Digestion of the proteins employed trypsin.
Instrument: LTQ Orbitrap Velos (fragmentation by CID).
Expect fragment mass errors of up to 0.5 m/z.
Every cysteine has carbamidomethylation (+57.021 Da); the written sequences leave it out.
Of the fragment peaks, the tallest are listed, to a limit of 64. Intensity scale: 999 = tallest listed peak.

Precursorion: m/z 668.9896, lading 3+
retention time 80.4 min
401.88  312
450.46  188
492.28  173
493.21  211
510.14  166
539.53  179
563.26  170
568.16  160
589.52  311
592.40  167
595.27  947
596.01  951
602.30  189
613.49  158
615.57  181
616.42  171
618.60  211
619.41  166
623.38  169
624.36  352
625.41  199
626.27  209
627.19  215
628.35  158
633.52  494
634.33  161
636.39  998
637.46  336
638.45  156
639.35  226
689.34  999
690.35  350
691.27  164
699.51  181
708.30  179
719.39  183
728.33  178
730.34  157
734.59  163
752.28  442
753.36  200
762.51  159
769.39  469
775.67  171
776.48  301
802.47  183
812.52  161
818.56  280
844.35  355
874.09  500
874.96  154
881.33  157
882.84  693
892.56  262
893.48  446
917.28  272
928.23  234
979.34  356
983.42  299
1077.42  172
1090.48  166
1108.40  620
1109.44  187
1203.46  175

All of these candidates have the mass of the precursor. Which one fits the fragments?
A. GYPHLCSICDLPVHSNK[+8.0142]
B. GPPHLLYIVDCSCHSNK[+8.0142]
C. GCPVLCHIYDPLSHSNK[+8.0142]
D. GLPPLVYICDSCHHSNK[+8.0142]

A = GYPHLCSICDLPVHSNK[+8.0142]. Matched ions (b and y): 19 for A, 5 for B, 1 for C and 2 for D.

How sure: high
Ions assigned:
y4: 493.21
y9^2: 539.53
b5: 568.16
y10^2: 596.01
b10^2: 602.30
y11^2: 639.35
y6: 689.34
y6+i: 690.35
y12^2: 719.39
b6: 728.33
y13^2: 775.67
y7: 802.47
y14^2: 844.35
y8: 917.28
b8: 928.23
y9: 1077.42
b10: 1203.46